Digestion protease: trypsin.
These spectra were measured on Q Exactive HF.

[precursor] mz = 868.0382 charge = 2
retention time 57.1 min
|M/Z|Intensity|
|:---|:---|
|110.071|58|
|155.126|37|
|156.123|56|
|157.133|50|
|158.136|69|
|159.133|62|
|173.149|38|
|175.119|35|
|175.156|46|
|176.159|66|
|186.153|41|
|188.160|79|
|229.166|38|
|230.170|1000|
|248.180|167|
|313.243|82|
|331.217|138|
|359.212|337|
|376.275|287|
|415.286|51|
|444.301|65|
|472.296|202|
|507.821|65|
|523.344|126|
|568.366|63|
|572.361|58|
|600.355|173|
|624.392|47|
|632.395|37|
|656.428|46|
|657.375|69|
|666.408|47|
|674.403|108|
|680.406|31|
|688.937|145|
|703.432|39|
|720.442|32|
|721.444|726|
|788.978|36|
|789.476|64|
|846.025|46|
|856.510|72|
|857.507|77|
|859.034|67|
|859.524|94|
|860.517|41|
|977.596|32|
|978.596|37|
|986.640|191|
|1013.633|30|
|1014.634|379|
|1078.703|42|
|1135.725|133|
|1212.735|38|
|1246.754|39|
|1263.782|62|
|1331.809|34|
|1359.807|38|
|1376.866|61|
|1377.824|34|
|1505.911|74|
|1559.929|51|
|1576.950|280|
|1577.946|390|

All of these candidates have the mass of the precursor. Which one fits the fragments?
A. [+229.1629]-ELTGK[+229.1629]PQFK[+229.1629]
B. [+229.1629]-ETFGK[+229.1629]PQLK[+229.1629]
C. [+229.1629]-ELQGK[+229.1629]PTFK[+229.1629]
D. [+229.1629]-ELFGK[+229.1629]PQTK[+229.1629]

Candidate C.

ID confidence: 99%
Ion assignments:
  376.275 y1
  523.344 y2
  624.392 y3
  721.444 y4
  1078.703 y5
  1135.725 y6
  568.366 y6++
  1263.782 y7
  632.395 y7++
  1376.866 y8
  688.937 y8++
  359.212 b1
  472.296 b2
  600.355 b3
  657.375 b4
  1014.634 b5
  507.821 b5++
  1212.735 b7
  1359.807 b8
  680.406 b8++
  703.432 y4-H2O
  1246.754 y7-NH3
  331.217 a1
  444.301 a2
  572.361 a3
  986.640 a5
  1331.809 a8
  859.034 prec-H2O++
  859.524 prec-NH3++
  415.286 internal GK[+229.1629]
  656.428 internal LQGK[+229.1629]
  230.170 cleaved tag